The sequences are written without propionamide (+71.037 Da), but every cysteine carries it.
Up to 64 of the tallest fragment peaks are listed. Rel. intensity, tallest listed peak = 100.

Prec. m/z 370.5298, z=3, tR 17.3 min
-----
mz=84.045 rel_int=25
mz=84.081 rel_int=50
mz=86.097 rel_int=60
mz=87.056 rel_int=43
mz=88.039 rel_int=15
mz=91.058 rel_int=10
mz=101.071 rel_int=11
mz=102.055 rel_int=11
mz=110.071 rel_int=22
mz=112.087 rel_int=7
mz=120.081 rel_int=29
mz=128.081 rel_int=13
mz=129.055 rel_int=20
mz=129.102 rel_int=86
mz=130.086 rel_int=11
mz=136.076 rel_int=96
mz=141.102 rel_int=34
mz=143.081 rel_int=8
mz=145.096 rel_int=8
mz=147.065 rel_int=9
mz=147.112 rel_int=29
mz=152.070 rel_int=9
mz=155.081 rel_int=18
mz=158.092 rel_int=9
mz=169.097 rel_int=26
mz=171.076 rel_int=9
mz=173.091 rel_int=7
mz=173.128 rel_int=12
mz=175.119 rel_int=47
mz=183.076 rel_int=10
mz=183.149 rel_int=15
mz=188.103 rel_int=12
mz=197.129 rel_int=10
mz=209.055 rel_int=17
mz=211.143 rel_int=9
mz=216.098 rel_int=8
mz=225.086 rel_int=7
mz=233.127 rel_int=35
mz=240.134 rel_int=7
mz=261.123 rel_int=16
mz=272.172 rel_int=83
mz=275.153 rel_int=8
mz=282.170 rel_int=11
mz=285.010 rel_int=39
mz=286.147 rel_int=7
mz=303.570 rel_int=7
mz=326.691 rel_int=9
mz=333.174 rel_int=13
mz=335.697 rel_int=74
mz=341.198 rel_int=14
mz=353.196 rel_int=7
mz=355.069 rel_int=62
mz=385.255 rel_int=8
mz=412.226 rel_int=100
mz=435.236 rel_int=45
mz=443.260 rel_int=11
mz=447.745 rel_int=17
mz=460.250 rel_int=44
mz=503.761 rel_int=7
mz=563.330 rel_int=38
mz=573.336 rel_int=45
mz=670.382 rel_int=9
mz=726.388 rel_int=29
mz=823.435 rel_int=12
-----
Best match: NTAPYKYPR (0.99)
PTMs: none | Formula: C51H76N14O14 | Calculated monoisotopic mass: 1108.5665 Da | Precursor error: +0.9 ppm | Intensity explained: 38% | Protein match: medium-chain acyl-CoA ligase (ACSM3, F1MES1)
Ion assignments:
-----
mz=84.045 rel_int=25 label=?
mz=84.081 rel_int=50 label=imm K-NH3
mz=86.097 rel_int=60 label=?
mz=87.056 rel_int=43 label=a1
mz=88.039 rel_int=15 label=?
mz=91.058 rel_int=10 label=?
mz=101.071 rel_int=11 label=?
mz=102.055 rel_int=11 label=?
mz=110.071 rel_int=22 label=?
mz=112.087 rel_int=7 label=imm R-NH3
mz=120.081 rel_int=29 label=?
mz=128.081 rel_int=13 label=?
mz=129.055 rel_int=20 label=?
mz=129.102 rel_int=86 label=?
mz=130.086 rel_int=11 label=?
mz=136.076 rel_int=96 label=imm Y
mz=141.102 rel_int=34 label=?
mz=143.081 rel_int=8 label=?
mz=145.096 rel_int=8 label=?
mz=147.065 rel_int=9 label=?
mz=147.112 rel_int=29 label=?
mz=152.070 rel_int=9 label=?
mz=155.081 rel_int=18 label=?
mz=158.092 rel_int=9 label=y1-NH3
mz=169.097 rel_int=26 label=?
mz=171.076 rel_int=9 label=?
mz=173.091 rel_int=7 label=?
mz=173.128 rel_int=12 label=?
mz=175.119 rel_int=47 label=y1
mz=183.076 rel_int=10 label=?
mz=183.149 rel_int=15 label=?
mz=188.103 rel_int=12 label=a2
mz=197.129 rel_int=10 label=?
mz=209.055 rel_int=17 label=?
mz=211.143 rel_int=9 label=?
mz=216.098 rel_int=8 label=b2
mz=225.086 rel_int=7 label=?
mz=233.127 rel_int=35 label=?
mz=240.134 rel_int=7 label=?
mz=261.123 rel_int=16 label=?
mz=272.172 rel_int=83 label=y2
mz=275.153 rel_int=8 label=y6(3+)
mz=282.170 rel_int=11 label=y4(2+)
mz=285.010 rel_int=39 label=?
mz=286.147 rel_int=7 label=?
mz=303.570 rel_int=7 label=?
mz=326.691 rel_int=9 label=?
mz=333.174 rel_int=13 label=?
mz=335.697 rel_int=74 label=?
mz=341.198 rel_int=14 label=?
mz=353.196 rel_int=7 label=?
mz=355.069 rel_int=62 label=?
mz=385.255 rel_int=8 label=?
mz=412.226 rel_int=100 label=y6(2+)
mz=435.236 rel_int=45 label=y3
mz=443.260 rel_int=11 label=?
mz=447.745 rel_int=17 label=y7(2+)
mz=460.250 rel_int=44 label=?
mz=503.761 rel_int=7 label=?
mz=563.330 rel_int=38 label=y4
mz=573.336 rel_int=45 label=?
mz=670.382 rel_int=9 label=?
mz=726.388 rel_int=29 label=y5
mz=823.435 rel_int=12 label=?
-----

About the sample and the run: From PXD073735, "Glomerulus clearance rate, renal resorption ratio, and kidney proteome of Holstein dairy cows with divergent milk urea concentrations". The material is from Bos taurus. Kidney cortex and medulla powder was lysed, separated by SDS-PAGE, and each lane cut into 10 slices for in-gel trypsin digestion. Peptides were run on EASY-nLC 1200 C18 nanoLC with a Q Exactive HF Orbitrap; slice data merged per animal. The sample: strain: German Holstein; material: kidney cortex and medulla; medium: total mixed ration, 15% crude protein. The sample was digested using trypsin. The data come from Q Exactive HF.